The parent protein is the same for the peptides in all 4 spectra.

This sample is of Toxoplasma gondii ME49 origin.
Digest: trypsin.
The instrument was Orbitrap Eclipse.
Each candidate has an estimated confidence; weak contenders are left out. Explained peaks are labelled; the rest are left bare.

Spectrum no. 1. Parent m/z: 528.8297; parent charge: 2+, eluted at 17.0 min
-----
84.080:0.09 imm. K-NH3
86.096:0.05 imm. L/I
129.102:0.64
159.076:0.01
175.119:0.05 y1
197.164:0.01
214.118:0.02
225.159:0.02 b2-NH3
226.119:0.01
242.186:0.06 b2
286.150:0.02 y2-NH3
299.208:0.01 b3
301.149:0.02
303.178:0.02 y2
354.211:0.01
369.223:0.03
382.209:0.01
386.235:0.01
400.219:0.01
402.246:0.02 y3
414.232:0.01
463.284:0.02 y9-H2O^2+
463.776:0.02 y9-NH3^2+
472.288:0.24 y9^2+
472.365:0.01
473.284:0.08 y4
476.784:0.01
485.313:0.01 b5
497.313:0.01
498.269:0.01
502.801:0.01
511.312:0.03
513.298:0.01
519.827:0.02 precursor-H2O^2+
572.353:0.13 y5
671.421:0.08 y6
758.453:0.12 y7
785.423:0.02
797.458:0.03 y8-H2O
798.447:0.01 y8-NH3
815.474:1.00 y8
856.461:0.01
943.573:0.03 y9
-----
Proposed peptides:
1) LKGSVVAVQR, 99%

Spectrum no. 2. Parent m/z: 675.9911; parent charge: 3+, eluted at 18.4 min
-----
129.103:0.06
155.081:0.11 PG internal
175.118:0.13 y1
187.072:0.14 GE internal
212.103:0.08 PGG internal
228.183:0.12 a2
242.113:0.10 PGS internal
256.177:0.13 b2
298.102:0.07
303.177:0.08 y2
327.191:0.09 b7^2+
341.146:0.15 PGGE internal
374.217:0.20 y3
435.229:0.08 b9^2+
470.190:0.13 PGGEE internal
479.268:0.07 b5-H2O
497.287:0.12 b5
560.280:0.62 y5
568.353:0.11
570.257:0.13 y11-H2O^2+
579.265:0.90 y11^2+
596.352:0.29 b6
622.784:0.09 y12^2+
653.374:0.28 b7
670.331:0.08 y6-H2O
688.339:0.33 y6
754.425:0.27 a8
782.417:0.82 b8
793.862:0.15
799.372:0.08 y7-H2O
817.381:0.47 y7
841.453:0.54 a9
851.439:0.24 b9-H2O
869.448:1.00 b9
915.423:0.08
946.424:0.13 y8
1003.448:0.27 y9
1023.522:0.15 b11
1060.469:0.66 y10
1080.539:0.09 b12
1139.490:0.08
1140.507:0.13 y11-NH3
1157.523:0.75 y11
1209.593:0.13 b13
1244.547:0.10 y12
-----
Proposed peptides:
1) RVPGSVGESPGGEEQGEAQR, 99%

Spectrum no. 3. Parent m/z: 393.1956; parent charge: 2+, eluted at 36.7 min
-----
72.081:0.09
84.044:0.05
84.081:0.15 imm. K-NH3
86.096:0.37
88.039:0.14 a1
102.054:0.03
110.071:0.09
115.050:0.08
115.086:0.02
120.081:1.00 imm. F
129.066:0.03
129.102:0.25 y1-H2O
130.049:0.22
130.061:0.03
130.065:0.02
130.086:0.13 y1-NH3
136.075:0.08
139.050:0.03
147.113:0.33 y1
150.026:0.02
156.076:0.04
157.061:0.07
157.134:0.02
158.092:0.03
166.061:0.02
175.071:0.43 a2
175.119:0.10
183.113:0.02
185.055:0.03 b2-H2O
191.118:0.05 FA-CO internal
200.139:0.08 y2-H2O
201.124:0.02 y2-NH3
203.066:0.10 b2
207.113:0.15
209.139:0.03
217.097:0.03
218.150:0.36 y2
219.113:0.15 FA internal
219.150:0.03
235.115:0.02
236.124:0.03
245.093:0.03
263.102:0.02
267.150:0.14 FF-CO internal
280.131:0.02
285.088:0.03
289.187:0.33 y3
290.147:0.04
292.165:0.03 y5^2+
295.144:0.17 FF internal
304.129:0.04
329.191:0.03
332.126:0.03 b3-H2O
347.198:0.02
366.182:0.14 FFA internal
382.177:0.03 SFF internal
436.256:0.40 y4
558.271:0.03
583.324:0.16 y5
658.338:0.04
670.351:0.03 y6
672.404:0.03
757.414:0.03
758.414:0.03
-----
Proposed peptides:
1) DSFFAAK, 99%

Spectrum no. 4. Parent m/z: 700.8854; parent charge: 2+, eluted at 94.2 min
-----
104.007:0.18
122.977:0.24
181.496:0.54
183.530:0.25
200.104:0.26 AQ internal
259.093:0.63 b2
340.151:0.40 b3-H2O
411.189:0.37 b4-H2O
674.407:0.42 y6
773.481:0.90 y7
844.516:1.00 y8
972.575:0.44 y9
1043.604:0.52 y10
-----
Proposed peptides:
1) EEVAQAVVDSLLK, 99%

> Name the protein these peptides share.
Uncharacterized protein (TGME49_221870, S8GJI9).

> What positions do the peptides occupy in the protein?
RVPGSVGESPGGEEQGEAQR (181-200), DSFFAAK (692-698), EEVAQAVVDSLLK (777-789), LKGSVVAVQR (810-819).

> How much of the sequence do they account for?
50 of the 1373 residues, or 4%.